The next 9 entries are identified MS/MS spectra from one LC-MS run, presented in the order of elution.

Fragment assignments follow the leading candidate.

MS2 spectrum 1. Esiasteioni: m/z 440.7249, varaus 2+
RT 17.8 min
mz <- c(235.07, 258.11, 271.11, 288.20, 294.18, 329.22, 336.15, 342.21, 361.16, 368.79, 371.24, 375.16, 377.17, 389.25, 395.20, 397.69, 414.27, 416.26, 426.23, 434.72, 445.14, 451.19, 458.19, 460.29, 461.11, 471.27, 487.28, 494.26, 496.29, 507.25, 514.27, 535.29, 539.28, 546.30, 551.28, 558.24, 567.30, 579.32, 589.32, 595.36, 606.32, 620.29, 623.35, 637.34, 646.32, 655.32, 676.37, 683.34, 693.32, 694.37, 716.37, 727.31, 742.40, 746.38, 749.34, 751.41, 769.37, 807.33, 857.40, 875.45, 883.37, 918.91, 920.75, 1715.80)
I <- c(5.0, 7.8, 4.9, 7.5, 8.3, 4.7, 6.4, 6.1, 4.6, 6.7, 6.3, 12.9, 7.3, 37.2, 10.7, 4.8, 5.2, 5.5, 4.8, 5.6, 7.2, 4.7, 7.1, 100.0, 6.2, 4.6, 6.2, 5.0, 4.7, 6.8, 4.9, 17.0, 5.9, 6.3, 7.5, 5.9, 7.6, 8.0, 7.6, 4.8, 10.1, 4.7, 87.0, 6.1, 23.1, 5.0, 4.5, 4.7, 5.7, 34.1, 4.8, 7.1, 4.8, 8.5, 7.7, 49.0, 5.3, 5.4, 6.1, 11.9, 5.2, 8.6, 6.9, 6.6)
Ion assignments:
m/z 288.20: y2
m/z 389.25: y3
m/z 460.29: y4
m/z 623.35: y5
m/z 751.41: y7
m/z 258.11: b3
m/z 371.24: y3-H2O
m/z 606.32: y5-NH3
m/z 676.37: y6-H2O
m/z 336.15: int YAT
Best match: EGAYATLR
Confidence in the match: confident, 99%
Monoisotopic mass: 879.4450 Da
Mass error: -11.1 ppm
Explained intensity: 44%
Backbone bonds with an ion: 5 of 7
Residues the ladder does not order: G2-A3, L7-R8

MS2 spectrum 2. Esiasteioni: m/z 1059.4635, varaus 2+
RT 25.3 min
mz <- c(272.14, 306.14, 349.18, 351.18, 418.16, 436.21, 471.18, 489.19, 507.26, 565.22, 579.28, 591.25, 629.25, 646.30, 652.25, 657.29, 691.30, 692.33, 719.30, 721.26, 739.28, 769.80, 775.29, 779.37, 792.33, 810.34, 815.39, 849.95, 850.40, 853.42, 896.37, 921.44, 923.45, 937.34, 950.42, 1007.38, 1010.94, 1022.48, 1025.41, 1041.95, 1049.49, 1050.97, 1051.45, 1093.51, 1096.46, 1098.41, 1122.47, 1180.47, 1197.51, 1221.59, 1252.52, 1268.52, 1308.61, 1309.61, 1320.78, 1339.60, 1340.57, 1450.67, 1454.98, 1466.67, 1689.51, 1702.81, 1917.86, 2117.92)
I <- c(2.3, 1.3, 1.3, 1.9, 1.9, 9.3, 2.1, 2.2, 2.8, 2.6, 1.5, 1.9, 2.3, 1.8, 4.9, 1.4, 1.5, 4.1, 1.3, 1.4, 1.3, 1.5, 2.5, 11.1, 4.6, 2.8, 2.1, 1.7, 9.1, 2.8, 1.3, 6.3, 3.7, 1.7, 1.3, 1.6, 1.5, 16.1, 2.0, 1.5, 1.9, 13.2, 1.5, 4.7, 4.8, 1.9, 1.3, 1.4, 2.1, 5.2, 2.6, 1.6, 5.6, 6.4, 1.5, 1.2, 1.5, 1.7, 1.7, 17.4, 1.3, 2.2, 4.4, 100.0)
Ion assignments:
m/z 349.18: y3
m/z 436.21: y4
m/z 507.26: y5
m/z 692.33: y7
m/z 779.37: y8
m/z 850.40: y9
m/z 921.44: y10
m/z 1022.48: y11
m/z 1093.51: y12
m/z 1221.59: y13
m/z 1308.61: y14
m/z 1466.67: y16
m/z 815.39: y17^2
m/z 418.16: b4
m/z 489.19: b5
m/z 652.25: b6
m/z 739.28: b7
m/z 810.34: b8
m/z 1025.41: b10
m/z 1096.46: b11
m/z 1197.51: b12
m/z 1268.52: b13
m/z 1339.60: b14
m/z 646.30: y14-NH3^2
m/z 950.42: y20-NH3^2
m/z 471.18: b5-H2O
m/z 792.33: b8-H2O
m/z 1180.47: b12-NH3
m/z 1050.97: p-NH3^2
m/z 2117.92: p
m/z 1309.61: y14 13C
Best match: SNSEAYSASQATAASNAASSSR
Confidence in the match: confident, 99%
Monoisotopic mass: 2116.9257 Da
Mass error: -6.3 ppm
Explained intensity: 80%
Backbone bonds with an ion: 15 of 21
Source protein: Fibroin 2A (A0A8K1SRZ6)
Residues the ladder does not order: S1-E4, N16-A17, S20-R22

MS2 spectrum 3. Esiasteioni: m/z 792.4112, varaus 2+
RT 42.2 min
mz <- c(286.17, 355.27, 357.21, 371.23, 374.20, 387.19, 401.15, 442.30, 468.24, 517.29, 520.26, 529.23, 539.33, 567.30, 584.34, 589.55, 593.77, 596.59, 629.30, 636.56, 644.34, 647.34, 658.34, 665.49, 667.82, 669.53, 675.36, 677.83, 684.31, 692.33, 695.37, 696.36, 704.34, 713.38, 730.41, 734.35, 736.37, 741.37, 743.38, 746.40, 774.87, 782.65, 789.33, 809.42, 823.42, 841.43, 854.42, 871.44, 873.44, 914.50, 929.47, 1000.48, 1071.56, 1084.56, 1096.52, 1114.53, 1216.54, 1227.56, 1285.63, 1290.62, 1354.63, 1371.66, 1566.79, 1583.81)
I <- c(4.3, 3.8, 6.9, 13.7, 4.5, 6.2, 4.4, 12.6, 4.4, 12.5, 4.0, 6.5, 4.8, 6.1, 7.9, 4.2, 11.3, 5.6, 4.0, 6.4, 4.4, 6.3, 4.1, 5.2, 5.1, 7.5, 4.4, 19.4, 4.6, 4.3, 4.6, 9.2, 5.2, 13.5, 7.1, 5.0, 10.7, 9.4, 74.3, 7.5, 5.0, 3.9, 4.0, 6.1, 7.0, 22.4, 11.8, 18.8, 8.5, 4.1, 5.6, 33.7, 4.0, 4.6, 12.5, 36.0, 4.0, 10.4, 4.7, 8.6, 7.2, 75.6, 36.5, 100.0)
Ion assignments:
m/z 517.29: y4
m/z 743.38: y6
m/z 871.44: y7
m/z 1000.48: y8
m/z 1114.53: y9
m/z 1371.66: y12
m/z 357.21: b4
m/z 584.34: b6
m/z 713.38: b7
m/z 841.43: b8
m/z 387.19: y3-NH3
m/z 629.30: y5-NH3
m/z 854.42: y7-NH3
m/z 1096.52: y9-H2O
m/z 1354.63: y12-NH3
m/z 677.83: y12-NH3^2
m/z 567.30: b6-NH3
m/z 695.37: b7-H2O
m/z 696.36: b7-NH3
m/z 823.42: b8-H2O
m/z 1583.81: p
m/z 468.24: int QPEL
Best match: LVSGLNEQPELQEK
Confidence in the match: probable, 90%
Monoisotopic mass: 1582.8203 Da
Mass error: -7.8 ppm
Explained intensity: 63%
Backbone bonds with an ion: 7 of 13
Residues the ladder does not order: L1-V2, S3-G4, P9-E10, L11-K14

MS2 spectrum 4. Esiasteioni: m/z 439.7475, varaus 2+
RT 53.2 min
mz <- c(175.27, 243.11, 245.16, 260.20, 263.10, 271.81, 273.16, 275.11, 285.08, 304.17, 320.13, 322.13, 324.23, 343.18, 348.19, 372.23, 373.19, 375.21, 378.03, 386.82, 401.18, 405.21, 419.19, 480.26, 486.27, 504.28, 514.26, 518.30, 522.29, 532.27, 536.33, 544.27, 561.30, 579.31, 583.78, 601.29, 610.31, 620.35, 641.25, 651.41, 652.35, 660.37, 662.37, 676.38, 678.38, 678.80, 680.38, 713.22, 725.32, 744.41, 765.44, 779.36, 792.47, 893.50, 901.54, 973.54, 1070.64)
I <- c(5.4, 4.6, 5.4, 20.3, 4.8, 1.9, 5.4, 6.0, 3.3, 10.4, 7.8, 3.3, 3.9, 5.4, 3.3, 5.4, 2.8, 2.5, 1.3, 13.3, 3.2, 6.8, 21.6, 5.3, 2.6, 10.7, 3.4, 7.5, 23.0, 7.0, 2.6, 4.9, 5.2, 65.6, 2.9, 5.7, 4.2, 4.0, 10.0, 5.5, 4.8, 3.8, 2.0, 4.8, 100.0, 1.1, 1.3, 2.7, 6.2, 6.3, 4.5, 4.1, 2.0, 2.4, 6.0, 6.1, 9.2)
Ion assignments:
m/z 260.20: y2
m/z 522.29: y4
m/z 579.31: y5
m/z 678.38: y6
m/z 504.28: b5
m/z 561.30: y5-H2O
m/z 660.37: y6-H2O
m/z 486.27: b5-H2O
m/z 601.29: b6-H2O
m/z 263.10: int FD
m/z 419.19: int VGFD
Best match: SLVGFDIK
Confidence in the match: confident, 99%
Monoisotopic mass: 877.4909 Da
Mass error: -11.9 ppm
Explained intensity: 54%
Backbone bonds with an ion: 5 of 7
Residues the ladder does not order: S1-L2, I7-K8

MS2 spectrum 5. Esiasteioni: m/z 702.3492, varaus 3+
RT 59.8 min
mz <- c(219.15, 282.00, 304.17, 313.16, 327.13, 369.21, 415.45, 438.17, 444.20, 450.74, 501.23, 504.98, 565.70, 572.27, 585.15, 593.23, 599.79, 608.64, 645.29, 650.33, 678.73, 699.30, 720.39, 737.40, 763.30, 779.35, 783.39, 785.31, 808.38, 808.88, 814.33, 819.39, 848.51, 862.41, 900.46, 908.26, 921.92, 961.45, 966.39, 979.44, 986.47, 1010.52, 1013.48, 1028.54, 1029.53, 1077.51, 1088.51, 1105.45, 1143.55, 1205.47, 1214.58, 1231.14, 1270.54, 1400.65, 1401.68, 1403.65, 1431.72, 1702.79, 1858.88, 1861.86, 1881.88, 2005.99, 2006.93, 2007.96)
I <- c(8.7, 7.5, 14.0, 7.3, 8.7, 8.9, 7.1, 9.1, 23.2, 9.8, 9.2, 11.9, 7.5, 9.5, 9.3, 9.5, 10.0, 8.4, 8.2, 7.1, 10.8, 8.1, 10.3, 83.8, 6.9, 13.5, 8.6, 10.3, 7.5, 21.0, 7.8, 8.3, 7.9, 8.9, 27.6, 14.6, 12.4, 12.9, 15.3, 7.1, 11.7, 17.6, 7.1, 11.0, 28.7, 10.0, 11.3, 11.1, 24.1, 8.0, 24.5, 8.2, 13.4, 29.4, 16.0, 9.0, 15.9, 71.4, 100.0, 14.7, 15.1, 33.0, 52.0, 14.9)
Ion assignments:
m/z 737.40: y6
m/z 369.21: y6^2
m/z 900.46: y7
m/z 450.74: y7^2
m/z 1028.54: y8
m/z 1143.55: y9
m/z 572.27: y9^2
m/z 1214.58: y10
m/z 1400.65: y11
m/z 808.38: y13^2
m/z 1702.79: y14
m/z 1858.88: y16
m/z 2005.99: y17
m/z 304.17: b3
m/z 1077.51: b10
m/z 720.39: y6-NH3
m/z 1010.52: y8-H2O
m/z 219.15: a2
Best match: VFGVSSQWADQYPNTHLR
Confidence in the match: confident, 99%
Monoisotopic mass: 2104.0126 Da
Mass error: +6.2 ppm
Explained intensity: 47%
Backbone bonds with an ion: 11 of 17
Residues the ladder does not order: S6-Q7, P13-R18

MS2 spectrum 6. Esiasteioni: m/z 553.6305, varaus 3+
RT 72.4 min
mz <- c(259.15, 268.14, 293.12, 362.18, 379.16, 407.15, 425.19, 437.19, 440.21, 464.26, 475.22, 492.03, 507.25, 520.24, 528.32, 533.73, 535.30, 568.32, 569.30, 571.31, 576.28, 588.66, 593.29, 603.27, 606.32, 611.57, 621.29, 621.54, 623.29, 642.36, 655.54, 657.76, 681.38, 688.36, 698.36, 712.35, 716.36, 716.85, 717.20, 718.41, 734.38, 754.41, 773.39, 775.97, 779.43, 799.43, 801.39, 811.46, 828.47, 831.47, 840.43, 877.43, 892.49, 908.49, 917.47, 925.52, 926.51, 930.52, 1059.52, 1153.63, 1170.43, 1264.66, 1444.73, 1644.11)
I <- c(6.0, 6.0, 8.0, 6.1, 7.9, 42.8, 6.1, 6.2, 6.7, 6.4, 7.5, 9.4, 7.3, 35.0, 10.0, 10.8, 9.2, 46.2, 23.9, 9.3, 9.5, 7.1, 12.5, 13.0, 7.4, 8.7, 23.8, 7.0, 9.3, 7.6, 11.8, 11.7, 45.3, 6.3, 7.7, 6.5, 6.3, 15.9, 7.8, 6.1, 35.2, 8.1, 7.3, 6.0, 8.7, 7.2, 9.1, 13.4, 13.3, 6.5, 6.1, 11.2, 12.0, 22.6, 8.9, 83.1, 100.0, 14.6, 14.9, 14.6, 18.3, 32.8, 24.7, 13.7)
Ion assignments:
m/z 568.32: y5
m/z 828.47: y7
m/z 925.52: y8
m/z 1444.73: y12
m/z 779.43: y13^2
m/z 507.25: b4
m/z 621.29: b5
m/z 734.38: b6
m/z 811.46: y7-NH3
m/z 908.49: y8-NH3
m/z 1264.66: y11-NH3
m/z 603.27: b5-H2O
m/z 716.36: b6-H2O
m/z 593.29: a5
m/z 520.24: int IYEN
m/z 642.36: int PFLNGI
Best match: TIYENLPFLNGIHK
Confidence in the match: confident, 99%
Monoisotopic mass: 1657.8828 Da
Mass error: -7.9 ppm
Explained intensity: 39%
Backbone bonds with an ion: 7 of 13
Residues the ladder does not order: Y3-E4, F8-L9, N10-K14

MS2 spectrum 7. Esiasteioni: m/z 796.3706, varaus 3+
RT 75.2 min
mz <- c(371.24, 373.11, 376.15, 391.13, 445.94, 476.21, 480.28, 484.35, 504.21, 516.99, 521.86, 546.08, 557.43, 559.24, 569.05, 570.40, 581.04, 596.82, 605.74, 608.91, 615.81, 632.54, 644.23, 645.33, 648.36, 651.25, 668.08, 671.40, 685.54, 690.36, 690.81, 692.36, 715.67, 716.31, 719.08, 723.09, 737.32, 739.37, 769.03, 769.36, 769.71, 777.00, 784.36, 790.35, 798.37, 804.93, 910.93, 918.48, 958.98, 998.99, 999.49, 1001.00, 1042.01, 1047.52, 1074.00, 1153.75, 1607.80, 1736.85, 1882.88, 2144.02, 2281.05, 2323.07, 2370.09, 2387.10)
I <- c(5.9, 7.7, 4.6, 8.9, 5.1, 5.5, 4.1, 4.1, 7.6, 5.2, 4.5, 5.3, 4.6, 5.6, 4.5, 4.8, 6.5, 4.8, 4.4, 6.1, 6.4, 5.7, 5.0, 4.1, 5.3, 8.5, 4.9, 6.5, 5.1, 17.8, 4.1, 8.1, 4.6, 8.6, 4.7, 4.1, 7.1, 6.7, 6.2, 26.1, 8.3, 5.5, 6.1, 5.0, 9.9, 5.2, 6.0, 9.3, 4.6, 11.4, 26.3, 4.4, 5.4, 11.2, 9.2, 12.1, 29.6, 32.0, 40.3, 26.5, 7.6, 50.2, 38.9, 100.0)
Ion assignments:
m/z 371.24: y3
m/z 690.36: y6
m/z 1607.80: y14
m/z 1736.85: y15
m/z 998.99: y17^2
m/z 2144.02: y18
m/z 391.13: b4
m/z 504.21: b5
m/z 651.25: b6
m/z 373.11: b4-H2O
m/z 605.74: b11-H2O^2
m/z 790.35: p-H2O^3
m/z 2387.10: p
m/z 999.49: y17^2 13C
Best match: DGAM(ox)LM(ox)EPVDHIELNFGDPVR
Confidence in the match: probable, 90%
Monoisotopic mass: 2386.0933 Da
Mass error: -1.4 ppm
Explained intensity: 40%
Backbone bonds with an ion: 7 of 20
Residues the ladder does not order: D1-A3, P8-N15, F16-D18, P19-R21

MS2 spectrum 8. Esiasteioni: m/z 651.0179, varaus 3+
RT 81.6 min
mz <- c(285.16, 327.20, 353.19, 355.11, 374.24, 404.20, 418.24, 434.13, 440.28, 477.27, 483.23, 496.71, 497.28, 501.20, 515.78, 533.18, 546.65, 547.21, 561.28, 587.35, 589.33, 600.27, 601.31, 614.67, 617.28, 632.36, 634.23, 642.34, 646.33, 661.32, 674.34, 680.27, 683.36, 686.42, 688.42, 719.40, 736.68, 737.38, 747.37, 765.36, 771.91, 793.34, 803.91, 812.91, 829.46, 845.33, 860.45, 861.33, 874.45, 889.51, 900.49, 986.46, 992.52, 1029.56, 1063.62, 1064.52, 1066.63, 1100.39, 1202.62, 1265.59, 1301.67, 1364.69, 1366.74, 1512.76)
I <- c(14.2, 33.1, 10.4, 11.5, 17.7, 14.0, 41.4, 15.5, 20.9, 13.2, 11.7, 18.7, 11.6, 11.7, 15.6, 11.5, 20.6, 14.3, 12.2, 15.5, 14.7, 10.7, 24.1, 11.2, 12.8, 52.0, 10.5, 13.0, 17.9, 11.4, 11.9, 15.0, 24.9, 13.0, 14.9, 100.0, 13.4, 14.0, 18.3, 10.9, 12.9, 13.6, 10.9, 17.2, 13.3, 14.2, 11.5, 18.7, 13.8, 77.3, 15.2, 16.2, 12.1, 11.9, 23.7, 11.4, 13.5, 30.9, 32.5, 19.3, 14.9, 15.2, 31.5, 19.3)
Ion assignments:
m/z 418.24: y4
m/z 632.36: y6
m/z 719.40: y7
m/z 889.51: y9
m/z 1265.59: y13
m/z 1364.69: y14
m/z 812.91: y16^2
m/z 327.20: b3
m/z 440.28: b4
m/z 587.35: b5
m/z 686.42: b6
m/z 1029.56: y11-CH4SO
m/z 674.34: y14-NH3^2
m/z 747.37: y15-H2O^2
m/z 803.91: y16-H2O^2
m/z 860.45: y17-H2O^2
m/z 1301.67: b13-H2O
Best match: NVILFVGDGM(ox)GISTLTAAR
Confidence in the match: probable, 90%
Monoisotopic mass: 1950.0244 Da
Mass error: +3.8 ppm
Explained intensity: 40%
Backbone bonds with an ion: 8 of 18
Residues the ladder does not order: N1-I3, G7-M10, G11-I12, T14-L15, T16-R19

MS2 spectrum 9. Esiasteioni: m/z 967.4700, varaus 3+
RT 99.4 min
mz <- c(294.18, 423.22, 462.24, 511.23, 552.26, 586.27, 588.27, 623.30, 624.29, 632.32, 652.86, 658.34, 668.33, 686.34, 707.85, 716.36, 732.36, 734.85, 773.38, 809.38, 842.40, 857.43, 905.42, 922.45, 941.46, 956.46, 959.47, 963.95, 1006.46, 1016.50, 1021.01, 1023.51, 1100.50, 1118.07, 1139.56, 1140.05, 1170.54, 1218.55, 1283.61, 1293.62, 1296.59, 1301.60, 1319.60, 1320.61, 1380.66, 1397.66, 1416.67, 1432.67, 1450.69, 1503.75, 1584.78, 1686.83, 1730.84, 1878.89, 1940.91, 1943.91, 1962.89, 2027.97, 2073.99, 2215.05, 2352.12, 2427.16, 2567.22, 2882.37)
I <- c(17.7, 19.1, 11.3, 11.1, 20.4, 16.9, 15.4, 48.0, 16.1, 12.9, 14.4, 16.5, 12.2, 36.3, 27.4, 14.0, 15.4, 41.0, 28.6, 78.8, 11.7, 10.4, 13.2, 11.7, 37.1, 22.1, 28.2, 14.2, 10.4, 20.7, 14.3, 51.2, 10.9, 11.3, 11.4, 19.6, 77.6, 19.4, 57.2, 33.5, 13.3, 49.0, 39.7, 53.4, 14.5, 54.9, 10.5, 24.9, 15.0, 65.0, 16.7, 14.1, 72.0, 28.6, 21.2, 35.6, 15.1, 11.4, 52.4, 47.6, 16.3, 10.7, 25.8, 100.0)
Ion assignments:
m/z 294.18: y2
m/z 423.22: y3
m/z 552.26: y4
m/z 623.30: y5
m/z 809.38: y6
m/z 922.45: y7
m/z 1023.51: y8
m/z 1170.54: y9
m/z 1283.61: y10
m/z 1397.66: y11
m/z 734.85: y12^2
m/z 1021.01: y18^2
m/z 2215.05: y20
m/z 1293.62: y24^2
m/z 686.34: b8
m/z 773.38: b9
m/z 959.47: b11
m/z 1016.50: b12
m/z 1218.55: b14
m/z 1319.60: b15
m/z 1432.67: b16
m/z 1503.75: b17
m/z 1730.84: b19
m/z 905.42: y7-NH3
m/z 1380.66: y11-NH3
m/z 1450.69: y12-H2O
m/z 668.33: b8-H2O
m/z 842.40: b10-H2O
m/z 941.46: b11-H2O
m/z 1301.60: b15-H2O
m/z 2073.99: b22-H2O
m/z 1320.61: b15 13C
Best match: ASGVSGNLSSVGSDTLANLM(ox)TLWAEEFK
Confidence in the match: confident, 99%
Monoisotopic mass: 2899.3910 Da
Mass error: -1.0 ppm
Explained intensity: 66%
Backbone bonds with an ion: 19 of 27
Residues the ladder does not order: A1-V4, S5-L8, S13-D14, F27-K28

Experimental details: The digest was prepared with trypsin. Spectrometer: timsTOF Pro.